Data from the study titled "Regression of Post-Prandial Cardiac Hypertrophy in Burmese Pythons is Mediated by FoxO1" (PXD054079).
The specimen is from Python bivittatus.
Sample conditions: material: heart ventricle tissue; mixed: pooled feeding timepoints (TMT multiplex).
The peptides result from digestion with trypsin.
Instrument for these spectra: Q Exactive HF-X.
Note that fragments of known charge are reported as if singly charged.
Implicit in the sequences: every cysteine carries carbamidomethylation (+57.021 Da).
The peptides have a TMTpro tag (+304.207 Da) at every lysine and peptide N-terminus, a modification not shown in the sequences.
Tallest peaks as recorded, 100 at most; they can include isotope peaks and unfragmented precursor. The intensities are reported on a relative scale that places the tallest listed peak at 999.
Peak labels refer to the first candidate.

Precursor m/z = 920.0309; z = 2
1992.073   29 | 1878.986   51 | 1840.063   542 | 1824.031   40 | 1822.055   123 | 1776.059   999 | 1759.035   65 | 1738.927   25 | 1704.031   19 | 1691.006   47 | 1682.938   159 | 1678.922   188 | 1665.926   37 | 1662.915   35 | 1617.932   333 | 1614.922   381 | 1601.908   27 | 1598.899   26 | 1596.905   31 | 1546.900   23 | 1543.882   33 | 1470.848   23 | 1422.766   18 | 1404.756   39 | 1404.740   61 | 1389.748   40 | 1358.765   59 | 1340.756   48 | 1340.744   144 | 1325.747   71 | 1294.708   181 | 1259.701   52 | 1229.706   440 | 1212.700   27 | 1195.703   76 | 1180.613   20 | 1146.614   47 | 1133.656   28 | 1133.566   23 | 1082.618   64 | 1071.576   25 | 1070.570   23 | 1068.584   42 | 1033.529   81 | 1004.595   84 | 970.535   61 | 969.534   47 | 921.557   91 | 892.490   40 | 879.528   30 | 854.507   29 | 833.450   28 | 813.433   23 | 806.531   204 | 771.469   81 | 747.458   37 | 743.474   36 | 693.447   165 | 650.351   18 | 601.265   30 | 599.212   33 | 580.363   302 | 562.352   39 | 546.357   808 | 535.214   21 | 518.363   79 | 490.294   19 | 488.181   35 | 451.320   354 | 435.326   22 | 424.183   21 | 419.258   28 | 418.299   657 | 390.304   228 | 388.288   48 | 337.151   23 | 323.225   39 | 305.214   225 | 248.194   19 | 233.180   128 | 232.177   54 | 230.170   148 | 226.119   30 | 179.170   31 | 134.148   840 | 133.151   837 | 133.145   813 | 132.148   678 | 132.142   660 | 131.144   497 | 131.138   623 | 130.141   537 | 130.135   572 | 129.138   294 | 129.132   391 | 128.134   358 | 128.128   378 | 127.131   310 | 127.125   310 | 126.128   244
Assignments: tag reporter 134.148, tag reporter 133.151, tag reporter 133.145, b_2 546.357, tag reporter 132.148, tag reporter 132.142, b_1 418.299, tag reporter 131.138, tag reporter 130.135, tag reporter 130.141, tag reporter 131.144, y_8-CH4SO 1229.706, tag reporter 129.132, tag reporter 128.128, tag reporter 128.134, y_1 451.320, tag reporter 127.131, tag reporter 127.125, y_2 580.363, tag reporter 129.138, tag reporter 126.128, a_1 390.304, whole tag 305.214, y_4 806.531, y_3 693.447, y_6-CH4SO 1004.595, b_6 1033.529, b_4 771.469, a_2 518.363, b_8-CH4SO 1195.703, b_7-CH4SO 1082.618, y_9-NH3 1404.740, b_8 1259.701, b_6-CH4SO 969.534, b_7 1146.614, y_6 1068.584, y_2-H2O 562.352, a_4 743.474, PQM[Oxidation]D internal 488.181, PQM[Oxidation]DL internal 601.265, b_5-CH4SO 854.507
Possible sequences:
#1 IQPQM[Oxidation]DLIEK - 99%
Chemical formula: C69[13C]14H141N15[15N]4O24S
Calculated monoisotopic mass: 1838.0469 Da
Share of listed intensity explained: 72%
Cleavages seen: 7 of 9
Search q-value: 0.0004
Protein match: protein-ribulosamine 3-kinase (FN3KRP, A0A9F2R1Y6)
Taxon: Python bivittatus